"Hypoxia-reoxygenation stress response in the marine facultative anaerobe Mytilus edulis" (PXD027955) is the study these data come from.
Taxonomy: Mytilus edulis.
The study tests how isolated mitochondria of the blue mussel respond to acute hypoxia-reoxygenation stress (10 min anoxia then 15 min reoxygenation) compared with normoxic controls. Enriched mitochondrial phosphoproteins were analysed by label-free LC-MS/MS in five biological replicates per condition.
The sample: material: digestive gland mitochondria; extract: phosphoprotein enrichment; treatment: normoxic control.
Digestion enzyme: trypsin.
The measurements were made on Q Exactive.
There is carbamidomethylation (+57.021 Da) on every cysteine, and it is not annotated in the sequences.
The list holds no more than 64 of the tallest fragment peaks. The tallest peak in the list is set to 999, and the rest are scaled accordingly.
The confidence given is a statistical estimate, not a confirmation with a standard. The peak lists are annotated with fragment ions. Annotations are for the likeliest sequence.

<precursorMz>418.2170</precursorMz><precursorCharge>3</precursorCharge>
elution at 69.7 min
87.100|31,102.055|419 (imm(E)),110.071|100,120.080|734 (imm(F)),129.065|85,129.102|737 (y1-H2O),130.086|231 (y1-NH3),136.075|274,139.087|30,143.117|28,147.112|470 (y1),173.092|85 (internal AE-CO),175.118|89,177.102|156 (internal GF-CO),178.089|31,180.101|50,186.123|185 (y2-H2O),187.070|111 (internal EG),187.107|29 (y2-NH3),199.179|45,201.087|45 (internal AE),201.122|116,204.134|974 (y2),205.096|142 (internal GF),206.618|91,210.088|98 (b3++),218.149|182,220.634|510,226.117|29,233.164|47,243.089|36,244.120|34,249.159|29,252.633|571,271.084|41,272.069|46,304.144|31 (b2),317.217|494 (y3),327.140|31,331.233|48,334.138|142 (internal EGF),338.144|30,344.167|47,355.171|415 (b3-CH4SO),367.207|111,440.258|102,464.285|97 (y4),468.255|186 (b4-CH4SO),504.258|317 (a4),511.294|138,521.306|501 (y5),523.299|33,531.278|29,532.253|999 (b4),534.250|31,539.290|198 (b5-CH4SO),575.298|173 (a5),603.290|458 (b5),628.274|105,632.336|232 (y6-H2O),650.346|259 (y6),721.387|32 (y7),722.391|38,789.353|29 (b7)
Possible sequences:
* M(+15.99)RDIAEGFLGK - 99%
Modified residues: oxidation on M1
Chemical formula: C54H89N15O17S
Precursor error: +0.8 ppm
Share of listed intensity explained: 73%
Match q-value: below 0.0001
Taxon: Mytilus edulis
Measured neutral mass: 1251.629 Da
Residues whose order the peaks leave open: M1-R2